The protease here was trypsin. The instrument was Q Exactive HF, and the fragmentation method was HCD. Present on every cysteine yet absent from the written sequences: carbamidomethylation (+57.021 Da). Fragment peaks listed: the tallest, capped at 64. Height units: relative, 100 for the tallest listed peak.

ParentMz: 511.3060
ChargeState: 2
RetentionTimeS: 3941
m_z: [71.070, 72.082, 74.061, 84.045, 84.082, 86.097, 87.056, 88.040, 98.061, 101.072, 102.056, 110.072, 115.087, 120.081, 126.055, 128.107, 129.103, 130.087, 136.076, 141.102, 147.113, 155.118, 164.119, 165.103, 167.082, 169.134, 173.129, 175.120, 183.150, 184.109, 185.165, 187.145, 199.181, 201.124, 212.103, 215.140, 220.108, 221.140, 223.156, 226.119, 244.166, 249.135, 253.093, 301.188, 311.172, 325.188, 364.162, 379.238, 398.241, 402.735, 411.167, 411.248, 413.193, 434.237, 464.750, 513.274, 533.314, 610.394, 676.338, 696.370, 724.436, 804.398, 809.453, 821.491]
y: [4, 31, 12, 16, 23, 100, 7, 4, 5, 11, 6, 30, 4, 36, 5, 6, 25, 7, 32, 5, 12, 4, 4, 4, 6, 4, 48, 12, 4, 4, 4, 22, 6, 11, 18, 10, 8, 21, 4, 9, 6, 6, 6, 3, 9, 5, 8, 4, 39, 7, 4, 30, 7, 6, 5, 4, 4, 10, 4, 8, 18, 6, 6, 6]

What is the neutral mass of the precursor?
Computed: 1020.597 Da. Method: (m/z − 1.00728) × 2.

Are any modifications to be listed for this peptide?
No reportable modification.

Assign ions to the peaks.
72.082 = Imm-V, 84.082 = Imm-K-17, 86.097 = Imm-L/I, 87.056 = Imm-N, 129.103 = y1-18, 130.087 = y1-17, 147.113 = y1, 173.129 = a2, 184.109 = internal-PN-28, 201.124 = b2, 212.103 = internal-PN, 244.166 = y2, 301.188 = y3, 311.172 = internal-PNV, 398.241 = y4, 402.735 = y8-17^2, 411.248 = y8^2, 610.394 = y6, 724.436 = y7, 821.491 = y8

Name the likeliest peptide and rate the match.
LSPNVLPGPK (almost certain, 99%)

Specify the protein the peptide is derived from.
Dachshund homolog 1 (DACH1, Q9UI36), residues 546 to 555.